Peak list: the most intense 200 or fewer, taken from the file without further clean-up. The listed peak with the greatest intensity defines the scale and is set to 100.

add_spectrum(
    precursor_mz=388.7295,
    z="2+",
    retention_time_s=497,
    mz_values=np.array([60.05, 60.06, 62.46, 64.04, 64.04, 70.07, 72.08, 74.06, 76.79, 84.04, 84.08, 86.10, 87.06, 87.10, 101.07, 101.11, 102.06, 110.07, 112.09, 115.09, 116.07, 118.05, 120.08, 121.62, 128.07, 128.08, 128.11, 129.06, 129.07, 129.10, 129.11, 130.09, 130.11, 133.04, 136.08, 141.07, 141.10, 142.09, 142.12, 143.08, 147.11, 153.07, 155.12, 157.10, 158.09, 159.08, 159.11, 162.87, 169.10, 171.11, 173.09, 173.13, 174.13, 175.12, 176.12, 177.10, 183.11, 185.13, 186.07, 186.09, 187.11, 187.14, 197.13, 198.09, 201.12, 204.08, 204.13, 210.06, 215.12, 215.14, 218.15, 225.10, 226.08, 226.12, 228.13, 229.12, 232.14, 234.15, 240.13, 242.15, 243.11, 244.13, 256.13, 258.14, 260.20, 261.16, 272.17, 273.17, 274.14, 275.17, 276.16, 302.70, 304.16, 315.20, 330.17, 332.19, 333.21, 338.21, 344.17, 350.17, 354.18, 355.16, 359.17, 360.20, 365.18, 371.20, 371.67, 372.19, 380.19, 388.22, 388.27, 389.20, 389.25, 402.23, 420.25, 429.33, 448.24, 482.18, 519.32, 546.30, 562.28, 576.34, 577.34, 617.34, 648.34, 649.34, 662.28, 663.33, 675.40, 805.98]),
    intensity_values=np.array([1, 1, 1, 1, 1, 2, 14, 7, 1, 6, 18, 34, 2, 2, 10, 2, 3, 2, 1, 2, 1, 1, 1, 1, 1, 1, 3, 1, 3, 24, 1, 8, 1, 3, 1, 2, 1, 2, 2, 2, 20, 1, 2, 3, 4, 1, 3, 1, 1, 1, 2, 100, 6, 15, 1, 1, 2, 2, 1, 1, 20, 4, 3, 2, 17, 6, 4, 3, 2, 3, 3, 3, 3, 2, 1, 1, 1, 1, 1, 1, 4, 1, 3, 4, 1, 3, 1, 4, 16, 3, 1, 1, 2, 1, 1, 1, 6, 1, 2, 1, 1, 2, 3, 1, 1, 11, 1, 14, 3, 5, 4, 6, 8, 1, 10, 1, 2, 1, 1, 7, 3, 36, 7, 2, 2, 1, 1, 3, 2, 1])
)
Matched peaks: y1 +K at 147.11 | y2 +K(+58.01) at 333.21 | y3 +S at 420.25 | y4 +V at 519.32 | y5 +G at 576.34 | y6 +V at 675.40 | b2 +TV at 201.12 | b3 +G at 258.14 | y1-H2O at 129.10 | y1-NH3 at 130.09 | y2-H2O at 315.20 | y3-H2O at 402.23 | b2-H2O at 183.11 | b3-H2O at 240.13 | a1 at 74.06 | a2 at 173.13 | int VG at 157.10 | int VS-CO at 159.11 | int VS-H2O at 169.10 | int VS at 187.11 | int GVS-H2O at 226.12 | int GVS at 244.13 | int SK(+58.01)-H2O at 256.13 | int SK(+58.01) at 274.14 | S immonium at 60.05 | V immonium at 72.08 | K-NH3 immonium at 84.08 | K immonium at 101.11 | y1-H2O isotope at 130.11 | a2 isotope at 174.13 | y5 isotope at 577.34
Best match: TVGVSK(+58.01)K
Reliability: favoured
Measured neutral mass: 775.444 Da

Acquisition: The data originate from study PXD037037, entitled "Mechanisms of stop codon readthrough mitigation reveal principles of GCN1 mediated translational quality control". Organisms in this study: Caenorhabditis elegans and Homo sapiens. Worm lysates were used for GFP-Trap or UV-crosslinked biotinylated-probe mRNA pull-down. Bound proteins were digested on-bead with the iST kit (trypsin) and measured label-free on a Q Exactive HF. The proteins were cleaved with trypsin. The measurements used Q Exactive HF as the mass spectrometer and HCD for fragmentation.